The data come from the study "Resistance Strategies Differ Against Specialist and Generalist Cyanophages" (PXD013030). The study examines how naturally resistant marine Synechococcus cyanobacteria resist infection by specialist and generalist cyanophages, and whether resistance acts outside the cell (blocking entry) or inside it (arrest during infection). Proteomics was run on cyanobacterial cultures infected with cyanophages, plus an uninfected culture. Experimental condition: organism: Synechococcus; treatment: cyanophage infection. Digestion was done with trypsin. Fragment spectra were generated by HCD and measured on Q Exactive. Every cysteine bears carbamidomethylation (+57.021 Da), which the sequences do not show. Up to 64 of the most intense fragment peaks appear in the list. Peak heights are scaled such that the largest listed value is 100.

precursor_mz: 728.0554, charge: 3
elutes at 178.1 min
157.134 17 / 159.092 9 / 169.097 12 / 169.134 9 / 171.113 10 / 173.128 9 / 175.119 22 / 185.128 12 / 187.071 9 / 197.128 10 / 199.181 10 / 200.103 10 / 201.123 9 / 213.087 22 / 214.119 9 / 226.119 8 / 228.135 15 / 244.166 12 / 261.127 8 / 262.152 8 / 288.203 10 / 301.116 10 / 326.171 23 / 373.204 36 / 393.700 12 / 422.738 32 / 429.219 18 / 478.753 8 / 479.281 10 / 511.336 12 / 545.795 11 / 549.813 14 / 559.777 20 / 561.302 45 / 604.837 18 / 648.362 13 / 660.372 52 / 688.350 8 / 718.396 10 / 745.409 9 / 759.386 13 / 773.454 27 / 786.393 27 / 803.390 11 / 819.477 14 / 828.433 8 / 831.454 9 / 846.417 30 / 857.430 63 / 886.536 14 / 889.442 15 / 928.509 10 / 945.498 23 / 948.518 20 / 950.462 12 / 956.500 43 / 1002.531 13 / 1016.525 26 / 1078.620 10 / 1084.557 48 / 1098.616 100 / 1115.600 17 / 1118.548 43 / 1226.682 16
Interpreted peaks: internal AI-28 at 157.134 | internal LG at 171.113 | y1 at 175.119 | internal AI at 185.128 | internal DA at 187.071 | internal PD at 213.087 | internal QP at 226.119 | internal VQ at 228.135 | y2 at 262.152 | internal PDL at 326.171 | b7^2+ at 393.700 | b8^2+ at 429.219 | b9^2+ at 478.753 | b5 at 511.336 | y10^2+ at 549.813 | y5 at 561.302 | y11-18^2+ at 604.837 | y6 at 660.372 | y7 at 773.454 | b7 at 786.393 | b8 at 857.430 | y8 at 886.536 | a9 at 928.509 | b9 at 956.500 | b10 at 1084.557 | y10 at 1098.616 | y11 at 1226.682
Best hit: RLGAICDAVQPDLIVGIESR
Confidence: 0.90
PTMs: only the fixed ones
Formula: C93H160N28O30S
Calculated monoisotopic mass: 2181.1576 Da
Error: -6.1 ppm
Bond coverage: 11 of 19
Measured neutral mass: 2181.144 Da